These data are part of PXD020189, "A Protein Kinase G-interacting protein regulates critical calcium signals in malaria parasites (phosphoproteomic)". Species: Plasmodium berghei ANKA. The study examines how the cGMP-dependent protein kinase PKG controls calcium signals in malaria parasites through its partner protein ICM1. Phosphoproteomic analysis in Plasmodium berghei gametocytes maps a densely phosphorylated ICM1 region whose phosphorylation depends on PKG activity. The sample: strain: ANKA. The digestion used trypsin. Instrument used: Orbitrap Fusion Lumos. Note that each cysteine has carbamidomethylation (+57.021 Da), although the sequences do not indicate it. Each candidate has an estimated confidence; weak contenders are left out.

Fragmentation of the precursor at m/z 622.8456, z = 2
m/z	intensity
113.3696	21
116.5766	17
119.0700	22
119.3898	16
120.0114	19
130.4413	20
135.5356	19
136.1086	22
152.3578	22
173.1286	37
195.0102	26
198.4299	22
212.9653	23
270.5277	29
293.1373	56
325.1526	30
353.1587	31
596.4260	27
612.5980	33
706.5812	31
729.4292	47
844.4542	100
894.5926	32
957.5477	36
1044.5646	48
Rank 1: LSSIDEALQIR
Certainty: fairly high, 90%
Not ruled out: n/a
Monoisotopic mass: 1243.6772 Da
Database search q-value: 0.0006
From protein: Transcription elongation factor SPT5 (PBANKA_0109200, A0A509ADX6)
Measured neutral mass: 1243.677 Da
Residues the ladder does not order: L1-S2, E6-R11
Interpreted peaks:
m/z 844.4542: y7
m/z 1044.5646: y9
m/z 729.4292: y6
m/z 173.1286: a2
m/z 957.5477: y8